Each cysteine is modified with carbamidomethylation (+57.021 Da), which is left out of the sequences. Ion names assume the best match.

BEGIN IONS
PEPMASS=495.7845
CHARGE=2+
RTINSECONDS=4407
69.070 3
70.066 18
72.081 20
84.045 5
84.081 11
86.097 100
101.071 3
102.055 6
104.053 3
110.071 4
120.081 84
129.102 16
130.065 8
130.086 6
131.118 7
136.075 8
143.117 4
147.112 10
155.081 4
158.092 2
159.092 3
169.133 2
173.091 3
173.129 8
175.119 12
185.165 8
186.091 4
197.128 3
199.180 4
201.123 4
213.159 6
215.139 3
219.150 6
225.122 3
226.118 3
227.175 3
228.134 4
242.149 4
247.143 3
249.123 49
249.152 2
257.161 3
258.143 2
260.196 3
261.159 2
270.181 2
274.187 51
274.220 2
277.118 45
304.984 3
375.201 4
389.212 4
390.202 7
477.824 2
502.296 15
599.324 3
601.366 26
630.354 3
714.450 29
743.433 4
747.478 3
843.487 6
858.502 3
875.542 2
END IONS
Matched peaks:
mz,ion
175.119,y1 +R
274.187,y2 +V
389.212,y3 +D
502.296,y4 +L
601.366,y5 +V
714.450,y6 +I
843.487,y7 +E
277.118,b2 +FE
390.202,b3 +I
158.092,y1-17
257.161,y2-17
249.123,a2
185.165,int. IV-28
213.159,int. IV
72.081,imm V
84.045,imm E-18
86.097,imm L/I
102.055,imm E
120.081,imm F
Sequence: FEIVLDVR 99%
Modifications: none; Calculated mass: 989.5546 Da; Mass error: -0.1 ppm; Explained intensity: 70%; Bonds covered: 7 of 7; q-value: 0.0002; Measured neutral mass: 989.554 Da

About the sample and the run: Proteolysis: trypsin. Measured on Q Exactive HF-X (HCD).